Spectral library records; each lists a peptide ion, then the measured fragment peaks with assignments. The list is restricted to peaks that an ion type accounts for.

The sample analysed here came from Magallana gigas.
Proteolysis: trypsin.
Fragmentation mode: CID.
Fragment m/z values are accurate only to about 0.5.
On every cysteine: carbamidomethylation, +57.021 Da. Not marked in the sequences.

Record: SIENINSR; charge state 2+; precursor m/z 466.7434
173.16	30	a2+
175.15	4	y1+
201.15	22	b2+
244.17	3	y2-H2O+
262.23	5	y2+
330.27	6	b3+
366.84	14	y6++
376.33	28	y3+
444.34	12	b4+
445.53	5	b4+ M+1
457.98	69	prec-H2O++
489.32	9	y4+
539.34	6	b5-H2O+
540.29	11	b5-NH3+
541.30	3	b5-NH3+ M+1
557.31	13	b5+
558.45	5	b5+ M+1
603.34	27	y5+
604.35	3	y5+ M+1
654.38	2	b6-NH3+
671.43	3	b6+
732.39	100	y6+
733.37	11	y6+ M+1
Match confidence: 0.99

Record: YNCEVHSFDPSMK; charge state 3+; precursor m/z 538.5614
462.33	84	y4+
463.35	11	y4+ M+1
524.50	27	y9++
576.89	95	b9++
669.00	100	y11++ or b11++
Match confidence: 0.90

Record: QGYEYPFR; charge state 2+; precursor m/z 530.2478
332.14	2	b3-NH3+
419.31	19	y3+
420.26	3	y3+ M+1
461.19	8	b4-NH3+
462.24	1	b4-NH3+ M+1
521.36	100	prec-H2O++
582.30	9	y4+
583.27	2	y4+ M+1
624.23	6	b5-NH3+
711.36	3	y5+
Match confidence: 0.98

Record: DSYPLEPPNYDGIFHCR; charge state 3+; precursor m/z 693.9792
572.63	91	y14+++
619.42	3	y4+
626.99	30	y15+++
705.38	3	b6+
706.49	1	b6+ M+1
789.47	6	y6+
790.48	2	y6+ M+1
858.23	100	y14++
Match confidence: 0.99

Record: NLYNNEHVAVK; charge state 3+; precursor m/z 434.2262
200.11	10	a2+
396.43	2	y10+++
455.91	7	y8++
537.38	100	y9++
593.96	4	y10++
Match confidence: 0.98